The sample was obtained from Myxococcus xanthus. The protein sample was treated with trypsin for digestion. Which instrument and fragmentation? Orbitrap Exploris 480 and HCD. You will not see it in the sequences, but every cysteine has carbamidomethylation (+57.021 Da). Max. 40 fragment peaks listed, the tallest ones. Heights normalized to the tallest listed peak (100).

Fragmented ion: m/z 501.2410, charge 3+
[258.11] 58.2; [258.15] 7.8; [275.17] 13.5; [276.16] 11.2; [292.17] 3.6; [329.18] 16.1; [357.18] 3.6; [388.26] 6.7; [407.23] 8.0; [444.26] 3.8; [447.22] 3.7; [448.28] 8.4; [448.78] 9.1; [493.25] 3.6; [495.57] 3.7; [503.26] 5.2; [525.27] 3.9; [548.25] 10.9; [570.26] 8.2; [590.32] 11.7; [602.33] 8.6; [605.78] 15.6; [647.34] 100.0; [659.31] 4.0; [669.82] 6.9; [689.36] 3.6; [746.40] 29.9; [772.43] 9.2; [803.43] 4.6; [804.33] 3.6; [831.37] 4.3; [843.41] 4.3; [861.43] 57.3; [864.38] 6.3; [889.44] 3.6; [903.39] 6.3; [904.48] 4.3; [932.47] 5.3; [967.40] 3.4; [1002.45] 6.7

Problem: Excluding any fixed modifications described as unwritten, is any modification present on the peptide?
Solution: Modifications to report: none.

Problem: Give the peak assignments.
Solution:
407.23	y(3)
659.31	y(5)
903.39	y(7)
1002.45	y(8)
570.26	y(9)²⁺
605.78	y(10)²⁺
669.82	y(11)²⁺
292.17	b(2)
843.41	b(7)
548.25	b(9)²⁺
495.57	parent-NH3³⁺

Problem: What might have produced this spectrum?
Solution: YKAHVEDHDYPK [firm, 99%]